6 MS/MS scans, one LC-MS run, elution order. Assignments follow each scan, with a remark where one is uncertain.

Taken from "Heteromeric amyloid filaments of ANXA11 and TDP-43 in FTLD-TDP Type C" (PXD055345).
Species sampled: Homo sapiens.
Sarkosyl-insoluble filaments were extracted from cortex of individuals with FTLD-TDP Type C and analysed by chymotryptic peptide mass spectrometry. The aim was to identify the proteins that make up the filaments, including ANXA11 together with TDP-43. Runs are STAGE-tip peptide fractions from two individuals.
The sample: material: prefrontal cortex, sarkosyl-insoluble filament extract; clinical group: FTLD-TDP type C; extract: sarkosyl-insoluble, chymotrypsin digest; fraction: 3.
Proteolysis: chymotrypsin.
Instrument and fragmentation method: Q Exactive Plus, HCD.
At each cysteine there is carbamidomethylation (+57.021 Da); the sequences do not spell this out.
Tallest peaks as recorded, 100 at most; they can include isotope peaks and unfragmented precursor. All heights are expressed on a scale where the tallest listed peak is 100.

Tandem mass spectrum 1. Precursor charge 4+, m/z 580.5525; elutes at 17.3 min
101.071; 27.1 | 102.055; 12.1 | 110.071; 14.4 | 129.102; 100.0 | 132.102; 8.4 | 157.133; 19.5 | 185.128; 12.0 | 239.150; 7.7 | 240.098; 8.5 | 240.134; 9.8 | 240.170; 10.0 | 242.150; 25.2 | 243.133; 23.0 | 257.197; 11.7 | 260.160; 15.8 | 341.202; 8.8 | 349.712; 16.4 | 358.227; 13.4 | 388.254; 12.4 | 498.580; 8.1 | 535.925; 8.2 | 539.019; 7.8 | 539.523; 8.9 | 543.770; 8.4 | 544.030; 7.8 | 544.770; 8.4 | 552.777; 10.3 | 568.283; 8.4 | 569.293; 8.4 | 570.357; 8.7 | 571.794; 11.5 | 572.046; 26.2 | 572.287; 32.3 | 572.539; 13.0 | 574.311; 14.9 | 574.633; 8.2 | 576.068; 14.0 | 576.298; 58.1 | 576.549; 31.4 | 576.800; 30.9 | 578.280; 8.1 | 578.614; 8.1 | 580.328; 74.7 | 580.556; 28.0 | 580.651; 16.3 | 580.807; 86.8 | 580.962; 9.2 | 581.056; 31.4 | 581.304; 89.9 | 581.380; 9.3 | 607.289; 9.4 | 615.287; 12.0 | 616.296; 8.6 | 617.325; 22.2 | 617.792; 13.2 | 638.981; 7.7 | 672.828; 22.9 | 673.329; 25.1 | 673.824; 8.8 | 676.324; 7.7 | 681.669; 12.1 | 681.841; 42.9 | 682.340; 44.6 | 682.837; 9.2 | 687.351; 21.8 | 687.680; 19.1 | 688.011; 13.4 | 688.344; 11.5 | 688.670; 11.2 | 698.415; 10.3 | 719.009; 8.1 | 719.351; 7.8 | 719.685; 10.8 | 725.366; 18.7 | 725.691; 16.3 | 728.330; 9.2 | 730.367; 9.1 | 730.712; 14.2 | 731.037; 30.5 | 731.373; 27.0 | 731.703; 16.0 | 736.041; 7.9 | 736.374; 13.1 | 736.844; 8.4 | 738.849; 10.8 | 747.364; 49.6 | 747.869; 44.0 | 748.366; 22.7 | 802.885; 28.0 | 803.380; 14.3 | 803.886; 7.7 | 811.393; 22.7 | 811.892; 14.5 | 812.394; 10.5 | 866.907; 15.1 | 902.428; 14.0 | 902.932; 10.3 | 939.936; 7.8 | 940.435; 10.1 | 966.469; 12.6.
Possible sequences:
#1 KKALEQQMESHREAHQKQL (prob. 99%)
Bond coverage: 11 of 18
Peak annotations:
- 132.102: y1
- 260.160: y2
- 388.254: y3
- 617.325: y10^2+
- 681.841: y11^2+
- 747.364: y12^2+
- 498.580: y12^3+
- 811.393: y13^2+
- 939.936: y15^2+
- 731.037: y18^3+
- 257.197: b2
- 129.102: b2^2+
- 570.357: b5
- 698.415: b6
- 349.712: b6^2+
- 966.469: b16^2+
- 687.351: b17^3+
- 242.150: y2-H2O
- 243.133: y2-NH3
- 673.329: y11-NH3^2+
- 738.849: y12-NH3^2+
- 802.885: y13-NH3^2+
- 866.907: y14-NH3^2+
- 240.170: b2-NH3
- 341.202: b6-NH3^2+
- 725.366: b12-NH3^2+
- 576.298: p-NH3^4+
- 580.556: p^4+
- 157.133: int(AL-CO)
- 185.128: int(AL)
- 101.071: immonium Q
- 102.055: immonium E
- 110.071: immonium H
- 576.549: p-NH3^4+ isotope
- 576.800: p-NH3^4+ 2nd isotope
- 673.824: y11-NH3^2+ isotope
- 682.340: y11^2+ isotope
- 682.837: y11^2+ 2nd isotope
- 687.680: b17^3+ isotope
- 688.011: b17^3+ 2nd isotope
- 688.344: b17^3+ 3rd isotope
- 731.373: y18^3+ isotope
- 731.703: y18^3+ 2nd isotope
- 747.869: y12^2+ isotope
- 748.366: y12^2+ 2nd isotope
- 803.380: y13-NH3^2+ isotope
- 803.886: y13-NH3^2+ 2nd isotope
- 811.892: y13^2+ isotope
- 812.394: y13^2+ 2nd isotope
- 940.435: y15^2+ isotope

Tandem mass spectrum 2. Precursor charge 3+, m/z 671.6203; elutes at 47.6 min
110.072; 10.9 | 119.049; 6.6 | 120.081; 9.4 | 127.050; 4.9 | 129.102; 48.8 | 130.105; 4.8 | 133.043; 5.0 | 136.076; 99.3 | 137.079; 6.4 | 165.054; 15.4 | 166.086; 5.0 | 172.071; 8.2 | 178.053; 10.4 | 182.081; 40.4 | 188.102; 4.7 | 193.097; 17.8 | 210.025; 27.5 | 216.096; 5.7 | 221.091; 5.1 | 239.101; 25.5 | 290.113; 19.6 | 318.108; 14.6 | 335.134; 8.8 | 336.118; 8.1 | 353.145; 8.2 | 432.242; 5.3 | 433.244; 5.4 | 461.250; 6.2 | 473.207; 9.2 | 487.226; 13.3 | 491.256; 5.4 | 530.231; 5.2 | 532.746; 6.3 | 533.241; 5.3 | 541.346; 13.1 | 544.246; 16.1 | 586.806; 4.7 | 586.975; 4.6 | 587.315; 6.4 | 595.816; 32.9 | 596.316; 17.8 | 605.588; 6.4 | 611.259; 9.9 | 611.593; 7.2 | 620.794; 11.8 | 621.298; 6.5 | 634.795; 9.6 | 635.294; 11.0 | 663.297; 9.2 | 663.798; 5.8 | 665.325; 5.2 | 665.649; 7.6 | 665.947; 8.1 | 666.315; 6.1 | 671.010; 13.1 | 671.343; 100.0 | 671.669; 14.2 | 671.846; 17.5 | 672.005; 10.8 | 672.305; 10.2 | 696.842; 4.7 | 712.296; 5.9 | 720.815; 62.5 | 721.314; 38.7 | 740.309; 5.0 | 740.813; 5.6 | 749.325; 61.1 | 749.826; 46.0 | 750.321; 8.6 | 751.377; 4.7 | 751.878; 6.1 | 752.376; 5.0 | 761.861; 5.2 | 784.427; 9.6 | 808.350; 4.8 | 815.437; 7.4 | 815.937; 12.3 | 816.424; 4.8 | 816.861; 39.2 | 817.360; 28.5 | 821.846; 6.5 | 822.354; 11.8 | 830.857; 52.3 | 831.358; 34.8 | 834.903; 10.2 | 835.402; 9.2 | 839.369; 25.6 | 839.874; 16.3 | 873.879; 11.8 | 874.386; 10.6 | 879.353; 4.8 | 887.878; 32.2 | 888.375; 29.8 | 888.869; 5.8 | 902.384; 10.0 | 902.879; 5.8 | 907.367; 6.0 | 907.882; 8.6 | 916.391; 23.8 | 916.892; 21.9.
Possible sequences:
#1 R(me)GGSDGYGSGRGFGDGYNGY (prob. 80%)
Peak annotations:
- 182.081: y1
- 239.101: y2
- 353.145: y3
- 487.226: b5
- 544.246: b6
- 532.746: b11^2+
- 634.795: b13^2+
- 663.297: b14^2+
- 720.815: b15^2+
- 749.325: b16^2+
- 830.857: b17^2+
- 887.878: b18^2+
- 916.391: b19^2+
- 221.091: y2-H2O
- 335.134: y3-H2O
- 336.118: y3-NH3
- 712.296: b15-NH3^2+
- 740.813: b16-NH3^2+
- 821.846: b17-H2O^2+
- 907.882: b19-NH3^2+
- 665.947: p-NH3^3+
- 172.071: int(NG)
- 120.081: immonium F
- 136.076: immonium Y
- 137.079: immonium Y isotope
- 635.294: b13^2+ isotope
- 663.798: b14^2+ isotope
- 721.314: b15^2+ isotope
- 749.826: b16^2+ isotope
- 822.354: b17-H2O^2+ isotope
- 831.358: b17^2+ isotope
- 888.375: b18^2+ isotope
- 916.892: b19^2+ isotope

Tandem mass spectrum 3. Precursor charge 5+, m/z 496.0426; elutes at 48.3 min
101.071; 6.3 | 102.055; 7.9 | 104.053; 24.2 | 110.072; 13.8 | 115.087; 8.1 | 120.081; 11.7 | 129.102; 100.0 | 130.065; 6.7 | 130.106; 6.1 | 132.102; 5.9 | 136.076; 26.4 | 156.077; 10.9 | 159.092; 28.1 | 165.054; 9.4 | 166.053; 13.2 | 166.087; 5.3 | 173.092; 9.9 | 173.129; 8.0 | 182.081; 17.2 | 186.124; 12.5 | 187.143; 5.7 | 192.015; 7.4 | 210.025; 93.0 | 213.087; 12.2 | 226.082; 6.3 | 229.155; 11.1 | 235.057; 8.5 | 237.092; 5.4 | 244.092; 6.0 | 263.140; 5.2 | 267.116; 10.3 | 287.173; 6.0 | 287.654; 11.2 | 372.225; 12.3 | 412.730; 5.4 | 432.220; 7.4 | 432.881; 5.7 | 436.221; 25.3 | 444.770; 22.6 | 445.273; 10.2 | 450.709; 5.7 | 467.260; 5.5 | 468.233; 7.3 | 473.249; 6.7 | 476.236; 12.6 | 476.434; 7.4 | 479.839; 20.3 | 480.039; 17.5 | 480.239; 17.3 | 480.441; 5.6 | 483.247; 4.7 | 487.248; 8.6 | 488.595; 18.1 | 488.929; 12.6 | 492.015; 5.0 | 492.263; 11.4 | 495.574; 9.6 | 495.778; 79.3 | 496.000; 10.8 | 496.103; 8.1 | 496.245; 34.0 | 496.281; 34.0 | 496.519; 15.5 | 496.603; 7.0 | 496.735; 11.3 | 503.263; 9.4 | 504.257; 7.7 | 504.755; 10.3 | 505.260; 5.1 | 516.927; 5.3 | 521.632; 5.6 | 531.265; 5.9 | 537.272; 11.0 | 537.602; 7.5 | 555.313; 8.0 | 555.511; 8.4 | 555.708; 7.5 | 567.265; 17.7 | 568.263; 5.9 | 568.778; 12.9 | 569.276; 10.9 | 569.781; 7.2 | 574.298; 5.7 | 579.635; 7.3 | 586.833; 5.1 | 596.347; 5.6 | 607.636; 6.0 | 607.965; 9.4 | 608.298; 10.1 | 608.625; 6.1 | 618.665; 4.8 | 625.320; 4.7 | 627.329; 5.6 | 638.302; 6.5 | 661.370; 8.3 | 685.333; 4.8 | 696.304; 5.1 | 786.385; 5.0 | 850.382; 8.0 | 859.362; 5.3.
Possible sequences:
#1 QDIKKPAEDEWGKTPDAMKAAM(ox) (prob. 90%)
Bond coverage: 8 of 21
Peak annotations:
- 166.053: y1
- 237.092: y2
- 436.221: y4
- 567.265: y5
- 638.302: y6
- 850.382: y8
- 568.778: y11^2+
- 244.092: b2
- 173.092: y2-CH4SO
- 372.225: y4-CH4SO
- 503.263: y5-CH4SO
- 786.385: y8-CH4SO
- 531.265: y10-H2O^2+
- 226.082: b2-H2O
- 467.260: b4-H2O
- 596.347: b5-NH3
- 504.257: b9-H2O^2+
- 504.755: b9-NH3^2+
- 101.071: a1
- 483.247: p-CH4SO^5+
- 287.173: int(GKT)
- 473.249: int(WGKT)
- 102.055: immonium E
- 104.053: immonium M
- 159.092: immonium W
- 505.260: b9-NH3^2+ isotope
- 568.263: y5 isotope
- 569.276: y11^2+ isotope
- 569.781: y11^2+ 2nd isotope

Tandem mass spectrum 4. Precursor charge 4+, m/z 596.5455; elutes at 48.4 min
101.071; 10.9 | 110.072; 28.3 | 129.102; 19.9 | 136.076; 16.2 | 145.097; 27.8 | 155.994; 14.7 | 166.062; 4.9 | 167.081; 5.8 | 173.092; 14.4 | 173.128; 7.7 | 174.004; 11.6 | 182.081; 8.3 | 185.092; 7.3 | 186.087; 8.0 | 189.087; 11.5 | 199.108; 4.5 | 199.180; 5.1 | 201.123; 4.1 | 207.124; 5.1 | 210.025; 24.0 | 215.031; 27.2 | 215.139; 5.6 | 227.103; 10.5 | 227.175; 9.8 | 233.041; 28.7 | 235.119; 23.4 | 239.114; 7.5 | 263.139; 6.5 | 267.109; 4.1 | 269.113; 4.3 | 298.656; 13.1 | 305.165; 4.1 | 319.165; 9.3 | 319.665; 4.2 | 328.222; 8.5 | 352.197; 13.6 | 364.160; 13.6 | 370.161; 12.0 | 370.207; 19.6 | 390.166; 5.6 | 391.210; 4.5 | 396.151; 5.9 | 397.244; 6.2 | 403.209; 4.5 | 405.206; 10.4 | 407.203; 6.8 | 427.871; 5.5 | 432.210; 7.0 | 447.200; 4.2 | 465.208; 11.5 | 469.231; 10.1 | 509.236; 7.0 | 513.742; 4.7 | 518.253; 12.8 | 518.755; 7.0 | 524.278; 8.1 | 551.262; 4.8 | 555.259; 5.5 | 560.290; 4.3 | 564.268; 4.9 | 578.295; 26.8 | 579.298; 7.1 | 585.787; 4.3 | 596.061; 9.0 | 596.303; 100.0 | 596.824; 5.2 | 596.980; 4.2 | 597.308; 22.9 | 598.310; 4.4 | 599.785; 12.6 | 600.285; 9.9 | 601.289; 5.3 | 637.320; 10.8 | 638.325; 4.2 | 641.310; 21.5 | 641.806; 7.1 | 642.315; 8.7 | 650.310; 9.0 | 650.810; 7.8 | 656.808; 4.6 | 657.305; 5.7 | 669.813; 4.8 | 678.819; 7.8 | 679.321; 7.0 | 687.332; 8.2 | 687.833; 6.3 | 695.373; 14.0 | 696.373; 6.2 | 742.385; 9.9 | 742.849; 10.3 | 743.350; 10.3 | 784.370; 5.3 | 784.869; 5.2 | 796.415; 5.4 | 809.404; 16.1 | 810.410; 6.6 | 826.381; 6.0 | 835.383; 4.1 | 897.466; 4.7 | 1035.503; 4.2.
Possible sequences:
#1 TAPHPHPAPEYTGQTTVPEHTL via the M+2 peak (prob. 99%)
Bond coverage: 13 of 21
Peak annotations:
- 370.207: y3
- 298.656: y5^2+
- 695.373: y6
- 796.415: y7
- 897.466: y8
- 173.092: b2
- 407.203: b4
- 641.310: b6
- 809.404: b8
- 405.206: b8^2+
- 1035.503: b10
- 518.253: b10^2+
- 599.785: b11^2+
- 650.310: b12^2+
- 678.819: b13^2+
- 742.849: b14^2+
- 215.139: y2-H2O
- 352.197: y3-H2O
- 578.295: y5-H2O
- 669.813: b13-H2O^2+
- 784.370: b15-H2O^2+
- 835.383: b16-NH3^2+
- 145.097: a2
- 364.160: int(PEH)
- 390.166: int(PEY)
- 403.209: int(APHP)
- 465.208: int(PEHT)
- 469.231: int(PHPH)
- 637.320: int(PHPHPA)
- 101.071: immonium Q
- 110.072: immonium H
- 136.076: immonium Y
- 518.755: b10^2+ isotope
- 579.298: y5-H2O isotope
- 600.285: b11^2+ isotope
- 638.325: int(PHPHPA) isotope
- 642.315: b6 isotope
- 650.810: b12^2+ isotope
- 679.321: b13^2+ isotope
- 696.373: y6 isotope
- 743.350: b14^2+ isotope
- 784.869: b15-H2O^2+ isotope
- 810.410: b8 isotope

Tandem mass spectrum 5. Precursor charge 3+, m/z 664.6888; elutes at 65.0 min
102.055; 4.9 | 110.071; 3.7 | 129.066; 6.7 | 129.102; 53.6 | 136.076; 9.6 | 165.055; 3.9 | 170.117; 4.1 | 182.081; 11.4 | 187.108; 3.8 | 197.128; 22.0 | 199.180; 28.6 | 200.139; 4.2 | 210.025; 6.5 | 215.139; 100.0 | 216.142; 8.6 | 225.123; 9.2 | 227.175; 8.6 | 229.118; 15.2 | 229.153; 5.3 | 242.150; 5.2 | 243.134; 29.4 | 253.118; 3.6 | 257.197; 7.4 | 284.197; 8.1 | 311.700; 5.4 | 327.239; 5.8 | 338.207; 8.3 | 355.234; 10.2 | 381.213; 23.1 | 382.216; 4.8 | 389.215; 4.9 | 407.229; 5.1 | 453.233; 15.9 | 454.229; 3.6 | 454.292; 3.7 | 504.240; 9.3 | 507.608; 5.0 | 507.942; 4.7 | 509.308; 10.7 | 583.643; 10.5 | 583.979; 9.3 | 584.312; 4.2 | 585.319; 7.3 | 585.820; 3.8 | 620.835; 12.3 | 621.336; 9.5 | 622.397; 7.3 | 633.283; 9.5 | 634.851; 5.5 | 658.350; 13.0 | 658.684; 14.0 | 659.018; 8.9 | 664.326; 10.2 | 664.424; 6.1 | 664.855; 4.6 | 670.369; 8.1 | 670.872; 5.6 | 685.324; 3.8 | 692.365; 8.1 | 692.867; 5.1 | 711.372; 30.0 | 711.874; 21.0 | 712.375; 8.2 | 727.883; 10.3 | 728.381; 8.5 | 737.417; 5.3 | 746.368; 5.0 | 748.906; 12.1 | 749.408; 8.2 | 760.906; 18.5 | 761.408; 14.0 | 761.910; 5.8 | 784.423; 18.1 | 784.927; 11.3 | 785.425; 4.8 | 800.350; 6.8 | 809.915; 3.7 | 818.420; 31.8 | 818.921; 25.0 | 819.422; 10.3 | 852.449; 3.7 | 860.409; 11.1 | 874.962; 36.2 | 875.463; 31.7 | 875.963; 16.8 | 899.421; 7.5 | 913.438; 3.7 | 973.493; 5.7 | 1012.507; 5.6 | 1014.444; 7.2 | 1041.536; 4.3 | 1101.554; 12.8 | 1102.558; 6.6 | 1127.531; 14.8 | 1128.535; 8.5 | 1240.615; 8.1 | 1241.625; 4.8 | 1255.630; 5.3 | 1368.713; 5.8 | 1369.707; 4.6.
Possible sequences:
#1 EILDVPRSASADDIKKAY via the M+1 peak (prob. 99%)
Bond coverage: 12 of 17
Peak annotations:
- 182.081: y1
- 253.118: y2
- 381.213: y3
- 509.308: y4
- 622.397: y5
- 311.700: y5^2+
- 737.417: y6
- 852.449: y7
- 711.372: y13^2+
- 760.906: y14^2+
- 818.420: y15^2+
- 874.962: y16^2+
- 583.643: y16^3+
- 621.336: y17^3+
- 243.134: b2
- 809.915: y15-NH3^2+
- 225.123: b2-H2O
- 338.207: b3-H2O
- 453.233: b4-H2O
- 102.055: a1
- 215.139: a2
- 658.350: p-H2O^3+
- 197.128: int(VP)
- 199.180: int(IL-CO)
- 200.139: int(KA)
- 227.175: int(IL)
- 229.118: int(LD)
- 257.197: int(KK)
- 136.076: immonium Y
- 216.142: a2 isotope
- 382.216: y3 isotope
- 583.979: y16^3+ isotope
- 584.312: y16^3+ 2nd isotope
- 658.684: p-H2O^3+ isotope
- 659.018: p-H2O^3+ 2nd isotope
- 711.874: y13^2+ isotope
- 712.375: y13^2+ 2nd isotope
- 761.408: y14^2+ isotope
- 761.910: y14^2+ 2nd isotope
- 818.921: y15^2+ isotope
- 819.422: y15^2+ 2nd isotope
- 875.463: y16^2+ isotope
- 875.963: y16^2+ 2nd isotope

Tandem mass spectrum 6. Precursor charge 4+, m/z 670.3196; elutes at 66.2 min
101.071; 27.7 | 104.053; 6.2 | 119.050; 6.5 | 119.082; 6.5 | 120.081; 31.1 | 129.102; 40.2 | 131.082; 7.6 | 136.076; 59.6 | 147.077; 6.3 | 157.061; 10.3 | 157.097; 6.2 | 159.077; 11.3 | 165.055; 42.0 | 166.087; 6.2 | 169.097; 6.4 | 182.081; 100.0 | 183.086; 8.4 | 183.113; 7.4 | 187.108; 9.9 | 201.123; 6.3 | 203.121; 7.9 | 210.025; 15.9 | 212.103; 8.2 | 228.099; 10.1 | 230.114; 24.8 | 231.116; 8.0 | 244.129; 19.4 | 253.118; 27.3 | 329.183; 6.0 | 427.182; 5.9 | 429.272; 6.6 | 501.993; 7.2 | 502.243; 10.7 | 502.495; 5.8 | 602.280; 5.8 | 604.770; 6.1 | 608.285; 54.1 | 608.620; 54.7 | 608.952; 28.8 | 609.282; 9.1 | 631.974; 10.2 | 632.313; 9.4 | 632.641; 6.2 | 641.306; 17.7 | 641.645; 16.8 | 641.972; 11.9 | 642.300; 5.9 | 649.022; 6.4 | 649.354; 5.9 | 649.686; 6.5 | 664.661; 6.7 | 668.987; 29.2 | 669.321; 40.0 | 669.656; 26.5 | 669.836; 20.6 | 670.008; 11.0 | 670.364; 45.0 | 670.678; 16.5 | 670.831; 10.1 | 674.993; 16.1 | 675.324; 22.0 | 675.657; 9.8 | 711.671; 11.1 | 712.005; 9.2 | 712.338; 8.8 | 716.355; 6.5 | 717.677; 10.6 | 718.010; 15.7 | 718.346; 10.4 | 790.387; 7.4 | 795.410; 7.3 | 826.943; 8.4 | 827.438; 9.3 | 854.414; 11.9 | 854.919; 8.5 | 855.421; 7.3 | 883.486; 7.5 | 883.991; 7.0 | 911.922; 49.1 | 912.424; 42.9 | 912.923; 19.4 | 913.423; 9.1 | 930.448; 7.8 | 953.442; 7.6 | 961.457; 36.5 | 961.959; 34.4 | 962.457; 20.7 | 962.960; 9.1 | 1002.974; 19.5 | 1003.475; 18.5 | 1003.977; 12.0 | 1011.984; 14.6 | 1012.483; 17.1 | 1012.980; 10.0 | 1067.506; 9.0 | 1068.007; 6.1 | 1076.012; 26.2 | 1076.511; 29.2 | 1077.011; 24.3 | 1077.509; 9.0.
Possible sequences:
#1 GVQKDRMDKNASTFEDVTQVSSAY via the M+2 peak (prob. 98%)
Bond coverage: 10 of 23
Peak annotations:
- 182.081: y1
- 253.118: y2
- 427.182: y4
- 157.097: b2
- 930.448: b8
- 716.355: b13^2+
- 911.922: b16^2+
- 608.285: b16^3+
- 961.457: b17^2+
- 641.306: b17^3+
- 1011.984: b18^2+
- 674.993: b18^3+
- 1076.012: b19^2+
- 717.677: b19^3+
- 1002.974: b18-H2O^2+
- 1067.506: b19-NH3^2+
- 129.102: a2
- 131.082: int(AS-CO)
- 159.077: int(AS)
- 169.097: int(VS-H2O)
- 183.113: int(VT-H2O)
- 187.108: int(VS)
- 201.123: int(VT)
- 212.103: int(TQ-H2O)
- 230.114: int(TQ)
- 244.129: int(KD)
- 329.183: int(VTQ)
- 101.071: immonium Q
- 104.053: immonium M
- 120.081: immonium F
- 136.076: immonium Y
- 183.086: y1 isotope
- 231.116: int(TQ) isotope
- 608.620: b16^3+ isotope
- 608.952: b16^3+ 2nd isotope
- 609.282: b16^3+ 3rd isotope
- 641.645: b17^3+ isotope
- 675.324: b18^3+ isotope
- 675.657: b18^3+ 2nd isotope
- 718.010: b19^3+ isotope
- 718.346: b19^3+ 2nd isotope
- 912.424: b16^2+ isotope
- 912.923: b16^2+ 2nd isotope
- 913.423: b16^2+ 3rd isotope
- 961.959: b17^2+ isotope
- 962.457: b17^2+ 2nd isotope
- 962.960: b17^2+ 3rd isotope
- 1003.475: b18-H2O^2+ isotope
- 1003.977: b18-H2O^2+ 2nd isotope
- 1012.483: b18^2+ isotope
- 1012.980: b18^2+ 2nd isotope
- 1068.007: b19-NH3^2+ isotope
- 1076.511: b19^2+ isotope
- 1077.011: b19^2+ 2nd isotope
- 1077.509: b19^2+ 3rd isotope